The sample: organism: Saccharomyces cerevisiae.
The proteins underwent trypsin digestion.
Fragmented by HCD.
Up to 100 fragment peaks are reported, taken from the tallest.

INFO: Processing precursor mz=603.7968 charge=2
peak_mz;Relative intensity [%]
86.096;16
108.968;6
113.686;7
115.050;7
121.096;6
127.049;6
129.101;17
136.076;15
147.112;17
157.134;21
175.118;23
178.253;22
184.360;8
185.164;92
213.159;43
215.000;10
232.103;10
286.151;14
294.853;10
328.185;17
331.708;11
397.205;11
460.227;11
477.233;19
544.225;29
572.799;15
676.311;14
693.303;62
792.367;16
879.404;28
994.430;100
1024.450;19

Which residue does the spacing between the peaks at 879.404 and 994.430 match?
The residue mass of aspartate (D) is 115.027, which matches the gap of 115.026.

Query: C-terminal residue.
K, that is, lysine.

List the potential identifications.
* VLDSVTDQDSK (confidence 0.99)

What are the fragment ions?
86.10 -> imm(L/I) | 129.10 -> y_1-H2O | 147.11 -> y_1 | 185.16 -> a_2 | 213.16 -> b_2 | 328.19 -> b_3 | 397.21 -> b_4-H2O | 477.23 -> y_4 | 693.30 -> y_6 | 792.37 -> y_7 | 879.40 -> y_8 | 994.43 -> y_9

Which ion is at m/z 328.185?
The ion at m/z 328.185 is b_3, corresponding to the first 3 residues (VLD), charge 1+.

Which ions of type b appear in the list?
b2 and b3.